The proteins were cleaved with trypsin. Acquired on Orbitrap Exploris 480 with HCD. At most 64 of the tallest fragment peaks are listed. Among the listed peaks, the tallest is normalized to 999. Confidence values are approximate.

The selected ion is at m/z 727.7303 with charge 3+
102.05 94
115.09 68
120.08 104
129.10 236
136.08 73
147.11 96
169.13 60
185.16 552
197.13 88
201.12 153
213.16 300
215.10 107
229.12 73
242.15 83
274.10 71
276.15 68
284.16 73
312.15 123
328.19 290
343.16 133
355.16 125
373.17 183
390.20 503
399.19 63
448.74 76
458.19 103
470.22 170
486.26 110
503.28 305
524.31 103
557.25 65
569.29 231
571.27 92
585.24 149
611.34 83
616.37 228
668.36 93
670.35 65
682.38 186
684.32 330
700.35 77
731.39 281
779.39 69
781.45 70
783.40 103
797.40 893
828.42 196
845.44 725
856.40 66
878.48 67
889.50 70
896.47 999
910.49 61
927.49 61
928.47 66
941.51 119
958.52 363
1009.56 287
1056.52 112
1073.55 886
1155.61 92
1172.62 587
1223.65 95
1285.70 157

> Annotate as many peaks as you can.
102.05 -> E immonium, 129.10 -> y1-H2O, 147.11 -> y1, 169.13 -> int. PV-CO, 185.16 -> a2, 197.13 -> int. PV, 201.12 -> int. EV-CO, 213.16 -> b2, 215.10 -> int. VD, 229.12 -> int. EV, 274.10 -> int. SGE, 276.15 -> y2, 284.16 -> int. PVS, 312.15 -> int. VDP, 328.19 -> b3, 343.16 -> int. DIN, 373.17 -> y3-NH3, 390.20 -> y3, 458.19 -> int. DIND, 470.22 -> int. PVSGE, 486.26 -> y4-NH3, 503.28 -> y4, 524.31 -> b5, 569.29 -> int. PVSGEV, 611.34 -> b6, 616.37 -> y5, 668.36 -> b7, 731.39 -> y6, 779.39 -> b8-H2O, 797.40 -> b8, 845.44 -> y7, 896.47 -> b9, 958.52 -> y8, 1009.56 -> b10, 1056.52 -> y9-NH3, 1073.55 -> y9, 1172.62 -> y10, 1223.65 -> b12, 1285.70 -> y11

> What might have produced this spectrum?
1. IVDPVSGEVIVDINDLINEK (confidence 99%)